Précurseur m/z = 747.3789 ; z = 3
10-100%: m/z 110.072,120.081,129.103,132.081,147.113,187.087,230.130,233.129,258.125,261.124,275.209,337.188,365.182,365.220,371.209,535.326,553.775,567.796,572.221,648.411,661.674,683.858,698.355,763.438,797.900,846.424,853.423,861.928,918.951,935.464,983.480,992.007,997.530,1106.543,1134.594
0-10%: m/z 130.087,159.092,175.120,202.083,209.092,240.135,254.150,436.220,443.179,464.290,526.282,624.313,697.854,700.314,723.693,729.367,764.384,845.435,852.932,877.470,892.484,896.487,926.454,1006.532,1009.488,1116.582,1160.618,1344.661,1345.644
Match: AWLFQHLTHPYPSEEQ[Deamidated]KK (0.99)
Chemical formula: C105H150N26O29 | Share of listed intensity explained: 74% | Bond coverage: 13 of 17 | Order taken from the database: A1-W2, P12-E15
Assignments:
y1 147.113
y2 275.209
y7 846.424
y8 1009.488
y9 1106.543
y9++ 553.775
y11 1344.661
y12++ 729.367
y13++ 797.900
y14++ 861.928
y15++ 935.464
y16++ 992.007
y16+++ 661.674
b2 258.125
b3 371.209
b7 896.487
b8 997.530
b9 1134.594
b9++ 567.796
b11++ 697.854
b15++ 918.951
y1-H2O 129.103
y1-NH3 130.087
y14-H2O++ 852.932
y14-NH3++ 853.423
y15-H2O++ 926.454
b9-H2O 1116.582
a2 230.130
int(PY-CO) 233.129
int(PY) 261.124
int(PSEE) 443.179
int(LFQH) 526.282
int(PSEEQ[Deamidated]) 572.221
int(PSEEQ[Deamidated]K) 700.314
immonium H 110.072
immonium F 120.081
immonium W 159.092
b11++ 13C 698.355

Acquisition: The sample derives from Homo sapiens. The protease used was trypsin. Fragmentation by HCD.